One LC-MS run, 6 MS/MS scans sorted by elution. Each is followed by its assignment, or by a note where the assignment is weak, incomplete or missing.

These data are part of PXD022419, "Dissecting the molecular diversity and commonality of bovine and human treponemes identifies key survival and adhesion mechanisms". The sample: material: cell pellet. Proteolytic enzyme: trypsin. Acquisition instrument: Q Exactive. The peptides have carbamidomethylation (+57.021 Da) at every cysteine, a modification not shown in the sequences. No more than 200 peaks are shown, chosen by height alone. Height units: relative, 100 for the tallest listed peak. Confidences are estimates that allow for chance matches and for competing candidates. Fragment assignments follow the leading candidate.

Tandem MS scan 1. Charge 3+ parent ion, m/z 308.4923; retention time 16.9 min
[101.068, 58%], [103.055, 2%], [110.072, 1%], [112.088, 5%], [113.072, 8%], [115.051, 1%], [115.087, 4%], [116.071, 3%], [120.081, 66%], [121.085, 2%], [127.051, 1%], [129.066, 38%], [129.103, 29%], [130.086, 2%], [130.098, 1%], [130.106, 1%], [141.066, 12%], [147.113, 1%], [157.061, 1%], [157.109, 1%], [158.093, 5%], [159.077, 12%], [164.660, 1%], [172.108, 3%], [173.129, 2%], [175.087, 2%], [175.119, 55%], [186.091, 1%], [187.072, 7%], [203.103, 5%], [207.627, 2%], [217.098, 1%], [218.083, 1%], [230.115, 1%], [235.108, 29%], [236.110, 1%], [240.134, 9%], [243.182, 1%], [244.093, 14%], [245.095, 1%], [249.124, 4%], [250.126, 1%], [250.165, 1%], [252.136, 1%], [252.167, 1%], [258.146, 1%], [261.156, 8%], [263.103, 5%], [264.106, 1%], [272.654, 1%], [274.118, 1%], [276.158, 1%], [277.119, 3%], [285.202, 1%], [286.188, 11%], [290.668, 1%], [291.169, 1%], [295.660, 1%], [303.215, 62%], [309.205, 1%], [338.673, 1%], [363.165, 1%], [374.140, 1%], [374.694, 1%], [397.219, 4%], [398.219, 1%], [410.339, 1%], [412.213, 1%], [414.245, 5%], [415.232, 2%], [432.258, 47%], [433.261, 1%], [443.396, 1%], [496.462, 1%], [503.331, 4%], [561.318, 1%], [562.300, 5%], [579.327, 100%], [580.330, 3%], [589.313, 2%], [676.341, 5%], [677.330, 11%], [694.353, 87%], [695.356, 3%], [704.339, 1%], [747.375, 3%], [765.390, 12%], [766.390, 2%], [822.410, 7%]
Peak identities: 112.09 [immonium R-NH3], 120.08 [immonium F], 121.09 [immonium F+i], 129.07 [GA internal], 141.07 [b2-H2O], 157.11 [y1-H2O], 158.09 [y1-NH3], 159.08 [b2], 175.12 [y1], 187.07 [AD internal], 207.63 [y3-H2O^2], 230.12 [b3], 235.11 [DF-CO internal], 236.11 [DF-CO internal+i], 240.13 [EK-H2O internal], 244.09 [GAD internal], 245.10 [GAD internal+i], 249.12 [FE-CO internal], 250.13 [FE-CO internal+i], 258.15 [EK internal], 263.10 [DF internal], 264.11 [DF internal+i], 277.12 [FE internal], 285.20 [y2-H2O], 286.19 [y2-NH3], 303.22 [y2], 338.67 [y5-H2O^2], 414.25 [y3-H2O], 415.23 [y3-NH3], 432.26 [y3], 433.26 [y3+i], 561.32 [y4-H2O], 562.30 [y4-NH3], 579.33 [y4], 580.33 [y4+i], 676.34 [y5-H2O], 677.33 [y5-NH3], 694.35 [y5], 695.36 [y5+i], 747.38 [y6-H2O], 765.39 [y6], 766.39 [y6+i], 822.41 [y7]
Suggested sequence: TGADFEKR (99%)
Modifications: none

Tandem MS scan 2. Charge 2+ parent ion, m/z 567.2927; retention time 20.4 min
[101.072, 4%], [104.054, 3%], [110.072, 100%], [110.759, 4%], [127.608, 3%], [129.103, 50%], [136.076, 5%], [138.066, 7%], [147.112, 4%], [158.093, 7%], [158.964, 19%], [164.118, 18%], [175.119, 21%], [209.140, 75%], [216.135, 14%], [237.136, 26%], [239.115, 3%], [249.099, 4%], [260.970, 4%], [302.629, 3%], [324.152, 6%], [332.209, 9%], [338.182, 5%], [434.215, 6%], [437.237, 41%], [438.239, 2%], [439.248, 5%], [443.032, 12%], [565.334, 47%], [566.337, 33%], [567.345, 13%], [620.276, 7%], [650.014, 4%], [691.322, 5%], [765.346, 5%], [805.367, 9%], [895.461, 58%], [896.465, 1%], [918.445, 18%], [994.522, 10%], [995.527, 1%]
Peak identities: 104.05 [immonium M], 158.09 [y1-NH3], 175.12 [y1], 216.14 [b2], 620.28 [y5], 691.32 [y6], 805.37 [y7], 918.45 [y8]
Suggested sequence: SKLNAAMENR (90%)
Modifications: none

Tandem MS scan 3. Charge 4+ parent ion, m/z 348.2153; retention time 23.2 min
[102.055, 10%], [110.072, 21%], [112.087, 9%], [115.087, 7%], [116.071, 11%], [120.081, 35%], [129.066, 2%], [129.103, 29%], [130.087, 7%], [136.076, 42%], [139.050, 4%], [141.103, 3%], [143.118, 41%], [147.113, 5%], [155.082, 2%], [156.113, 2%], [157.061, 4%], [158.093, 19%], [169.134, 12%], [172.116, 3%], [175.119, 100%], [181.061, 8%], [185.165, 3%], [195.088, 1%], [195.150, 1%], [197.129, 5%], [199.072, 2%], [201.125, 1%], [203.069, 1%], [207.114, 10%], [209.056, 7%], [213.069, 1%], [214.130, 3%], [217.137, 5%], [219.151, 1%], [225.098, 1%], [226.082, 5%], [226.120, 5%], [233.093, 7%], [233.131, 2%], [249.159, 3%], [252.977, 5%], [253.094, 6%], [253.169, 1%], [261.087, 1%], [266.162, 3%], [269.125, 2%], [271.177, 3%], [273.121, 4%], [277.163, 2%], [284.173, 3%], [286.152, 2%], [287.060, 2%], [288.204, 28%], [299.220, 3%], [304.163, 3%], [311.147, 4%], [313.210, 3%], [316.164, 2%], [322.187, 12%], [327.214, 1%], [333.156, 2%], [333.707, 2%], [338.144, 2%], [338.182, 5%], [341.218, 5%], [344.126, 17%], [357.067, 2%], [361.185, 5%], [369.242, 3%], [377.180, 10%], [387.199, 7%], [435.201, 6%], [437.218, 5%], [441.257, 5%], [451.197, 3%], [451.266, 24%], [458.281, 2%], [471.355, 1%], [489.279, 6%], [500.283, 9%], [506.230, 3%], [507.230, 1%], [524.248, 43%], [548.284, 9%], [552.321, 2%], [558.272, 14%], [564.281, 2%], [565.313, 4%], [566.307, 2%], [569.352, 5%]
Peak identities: none made
Suggested sequence: no peptide assigned

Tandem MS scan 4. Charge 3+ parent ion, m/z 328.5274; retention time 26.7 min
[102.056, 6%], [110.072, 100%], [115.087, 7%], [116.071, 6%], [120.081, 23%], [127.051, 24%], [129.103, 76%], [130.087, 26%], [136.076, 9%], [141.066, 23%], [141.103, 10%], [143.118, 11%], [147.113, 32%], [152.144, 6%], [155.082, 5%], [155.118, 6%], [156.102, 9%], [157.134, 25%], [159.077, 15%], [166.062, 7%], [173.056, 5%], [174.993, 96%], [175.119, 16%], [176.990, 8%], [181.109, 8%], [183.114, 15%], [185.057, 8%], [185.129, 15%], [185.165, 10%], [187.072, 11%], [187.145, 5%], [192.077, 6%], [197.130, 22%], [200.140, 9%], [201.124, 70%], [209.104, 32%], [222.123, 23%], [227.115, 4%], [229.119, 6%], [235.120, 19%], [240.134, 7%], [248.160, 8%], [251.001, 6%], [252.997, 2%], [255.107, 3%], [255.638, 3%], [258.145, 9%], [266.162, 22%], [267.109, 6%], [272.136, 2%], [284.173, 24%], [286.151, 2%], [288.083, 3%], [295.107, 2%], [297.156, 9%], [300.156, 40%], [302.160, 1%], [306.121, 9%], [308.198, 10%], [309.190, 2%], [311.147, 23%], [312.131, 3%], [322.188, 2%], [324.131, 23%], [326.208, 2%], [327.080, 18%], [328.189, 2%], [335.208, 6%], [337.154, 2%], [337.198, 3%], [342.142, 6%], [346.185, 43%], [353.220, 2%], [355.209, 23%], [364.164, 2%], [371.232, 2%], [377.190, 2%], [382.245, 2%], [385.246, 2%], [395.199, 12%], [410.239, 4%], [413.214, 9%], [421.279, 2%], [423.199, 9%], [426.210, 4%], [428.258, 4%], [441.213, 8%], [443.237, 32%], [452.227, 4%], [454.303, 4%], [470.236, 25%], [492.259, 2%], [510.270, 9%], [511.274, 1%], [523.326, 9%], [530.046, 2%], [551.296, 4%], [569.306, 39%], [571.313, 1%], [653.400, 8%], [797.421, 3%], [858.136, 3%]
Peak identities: 102.06 [a1], 175.12 [y1], 222.12 [y4^2], 240.13 [b2-H2O], 258.15 [b2], 272.14 [y2-NH3], 346.19 [y3], 353.22 [b3-H2O], 355.21 [y7-NH3^2], 371.23 [b3], 410.24 [b4-H2O], 426.21 [y4-NH3], 428.26 [b4], 443.24 [y4], 523.33 [b5-H2O]
Suggested sequence: EKLGLPGNR (90%)
Modifications: none

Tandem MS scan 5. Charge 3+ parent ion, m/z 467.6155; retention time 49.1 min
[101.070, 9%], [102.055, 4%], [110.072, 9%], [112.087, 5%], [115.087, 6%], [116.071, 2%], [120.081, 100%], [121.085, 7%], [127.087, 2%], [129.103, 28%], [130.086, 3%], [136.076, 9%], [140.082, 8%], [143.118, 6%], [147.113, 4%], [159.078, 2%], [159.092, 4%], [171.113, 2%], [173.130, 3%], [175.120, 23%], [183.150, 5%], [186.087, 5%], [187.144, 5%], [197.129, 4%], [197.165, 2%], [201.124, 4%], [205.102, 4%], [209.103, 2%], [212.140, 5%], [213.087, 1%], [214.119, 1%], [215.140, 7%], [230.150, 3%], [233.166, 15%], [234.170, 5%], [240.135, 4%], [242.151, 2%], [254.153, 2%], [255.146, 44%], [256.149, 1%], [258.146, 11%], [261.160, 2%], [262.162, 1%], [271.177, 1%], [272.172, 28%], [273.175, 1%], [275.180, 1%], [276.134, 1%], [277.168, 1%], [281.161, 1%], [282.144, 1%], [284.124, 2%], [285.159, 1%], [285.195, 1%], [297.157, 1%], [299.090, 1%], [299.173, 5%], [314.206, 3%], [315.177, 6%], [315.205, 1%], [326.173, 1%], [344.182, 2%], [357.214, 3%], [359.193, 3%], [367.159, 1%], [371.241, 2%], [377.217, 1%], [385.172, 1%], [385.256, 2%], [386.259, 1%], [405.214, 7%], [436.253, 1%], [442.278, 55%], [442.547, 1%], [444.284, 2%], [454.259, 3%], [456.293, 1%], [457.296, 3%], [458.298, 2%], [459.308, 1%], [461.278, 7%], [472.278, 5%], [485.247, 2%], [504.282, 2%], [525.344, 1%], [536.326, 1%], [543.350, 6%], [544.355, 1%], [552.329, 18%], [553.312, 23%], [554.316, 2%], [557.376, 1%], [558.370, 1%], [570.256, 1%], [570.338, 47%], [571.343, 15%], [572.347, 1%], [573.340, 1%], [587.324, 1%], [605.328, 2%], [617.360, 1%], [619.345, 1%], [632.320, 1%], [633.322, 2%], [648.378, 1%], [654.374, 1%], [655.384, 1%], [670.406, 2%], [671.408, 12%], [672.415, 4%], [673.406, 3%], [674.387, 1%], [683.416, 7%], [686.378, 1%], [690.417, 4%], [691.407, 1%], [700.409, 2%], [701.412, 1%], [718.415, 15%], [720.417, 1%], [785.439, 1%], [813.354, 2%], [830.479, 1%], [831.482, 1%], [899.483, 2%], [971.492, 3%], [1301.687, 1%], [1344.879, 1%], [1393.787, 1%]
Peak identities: 101.07 [immonium Q], 102.06 [immonium E], 112.09 [immonium R-NH3], 120.08 [immonium F], 121.09 [immonium F+i], 143.12 [GI-CO internal], 171.11 [GI internal], 175.12 [y1], 186.09 [QG internal], 187.14 [TI-CO internal], 197.13 [TI-H2O internal], 215.14 [TI internal], 230.15 [a2], 233.17 [FI-CO internal], 234.17 [FI-CO internal+i], 240.14 [b2-H2O], 242.15 [IQ internal], 255.15 [y2-NH3], 256.15 [y2-NH3+i], 258.15 [b2], 261.16 [FI internal], 262.16 [FI internal+i], 272.17 [y2], 273.18 [y2+i], 299.17 [IQG internal], 314.21 [TIV internal], 326.17 [ETI-H2O internal], 344.18 [ETI internal], 359.19 [b3], 385.26 [y3], 386.26 [y3+i], 442.28 [y4], 444.28 [a4], 461.28 [TIVF internal], 472.28 [b4], 553.31 [y5-NH3], 554.32 [y5-NH3+i], 570.34 [y5], 571.34 [y5+i], 572.35 [y5+2i], 683.42 [y6], 690.42 [a6], 700.41 [b6-H2O], 701.41 [b6-H2O+i], 718.42 [b6]
Suggested sequence: KETIVFIQGIPR (99%)
Modifications: none
Protein match: PilZ domain-containing protein (FUT82_13145, A0A0B7GVR4)
Location: 167-178

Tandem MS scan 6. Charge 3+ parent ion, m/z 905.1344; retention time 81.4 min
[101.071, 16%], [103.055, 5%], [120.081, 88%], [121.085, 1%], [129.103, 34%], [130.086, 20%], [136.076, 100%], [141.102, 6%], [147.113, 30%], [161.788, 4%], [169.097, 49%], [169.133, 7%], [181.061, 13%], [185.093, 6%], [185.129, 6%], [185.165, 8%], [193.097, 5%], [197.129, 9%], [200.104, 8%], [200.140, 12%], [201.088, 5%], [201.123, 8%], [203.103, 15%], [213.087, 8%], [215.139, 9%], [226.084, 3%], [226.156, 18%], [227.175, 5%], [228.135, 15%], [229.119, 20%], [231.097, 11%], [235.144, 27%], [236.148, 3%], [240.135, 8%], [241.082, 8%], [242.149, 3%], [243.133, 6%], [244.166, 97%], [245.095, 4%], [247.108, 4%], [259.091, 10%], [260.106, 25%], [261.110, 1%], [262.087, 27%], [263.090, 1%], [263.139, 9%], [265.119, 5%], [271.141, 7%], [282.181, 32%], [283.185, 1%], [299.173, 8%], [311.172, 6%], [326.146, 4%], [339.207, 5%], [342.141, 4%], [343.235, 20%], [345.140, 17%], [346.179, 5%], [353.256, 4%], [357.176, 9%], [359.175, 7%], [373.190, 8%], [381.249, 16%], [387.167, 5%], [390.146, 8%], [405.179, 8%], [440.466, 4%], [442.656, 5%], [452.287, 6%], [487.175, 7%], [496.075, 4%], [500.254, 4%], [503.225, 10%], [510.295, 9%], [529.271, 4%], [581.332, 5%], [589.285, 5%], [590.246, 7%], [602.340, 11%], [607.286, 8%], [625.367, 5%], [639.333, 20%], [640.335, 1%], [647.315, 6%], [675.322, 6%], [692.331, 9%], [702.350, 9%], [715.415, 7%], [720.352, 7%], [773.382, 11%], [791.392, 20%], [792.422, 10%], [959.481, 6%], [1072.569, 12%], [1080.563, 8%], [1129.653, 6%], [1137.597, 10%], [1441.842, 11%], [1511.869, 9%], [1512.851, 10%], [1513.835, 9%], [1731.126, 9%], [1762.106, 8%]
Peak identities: 101.07 [immonium Q], 120.08 [immonium F], 121.09 [immonium F+i], 129.10 [y1-H2O], 130.09 [y1-NH3], 136.08 [immonium Y], 141.10 [AP-CO internal], 147.11 [y1], 169.10 [AP internal], 169.13 [VP-CO internal], 185.09 [TT-H2O internal], 185.13 [IA internal], 197.13 [VP internal], 200.14 [NI-CO internal], 201.12 [VE-CO internal], 203.10 [TT internal], 213.09 [TE-H2O internal], 215.14 [TI internal], 226.16 [y2-H2O], 228.14 [NI internal], 229.12 [VE internal], 231.10 [TE internal], 235.14 [a2], 236.15 [a2+i], 240.14 [APA internal], 241.08 [EE-H2O internal], 244.17 [y2], 247.11 [YT-H2O internal], 259.09 [EE internal], 260.11 [MQ internal], 261.11 [MQ internal+i], 263.14 [b2], 265.12 [YT internal], 282.18 [IAP internal], 283.19 [IAP internal+i], 299.17 [NIA internal], 343.24 [y3], 345.14 [TEN internal], 346.18 [b3-H2O], 357.18 [ENI internal], 359.18 [MQV internal], 373.19 [IMQ internal], 381.25 [PALV internal], 510.30 [PALVE internal], 590.25 [b5-NH3], 602.34 [y5], 639.33 [PALVEE internal], 640.34 [PALVEE internal+i], 702.35 [b6-H2O], 715.42 [y6], 720.35 [b6], 773.38 [b7-H2O], 791.39 [b7], 959.48 [b9], 1072.57 [b10], 1080.56 [y9], 1137.60 [y10]
Suggested sequence: VYTENIAPALVEEFGYTTIMQVPK (99%)
Modifications: none
Protein match: Large ribosomal subunit protein uL5 (rplE, A0A0B7GX58)
Location: 11-34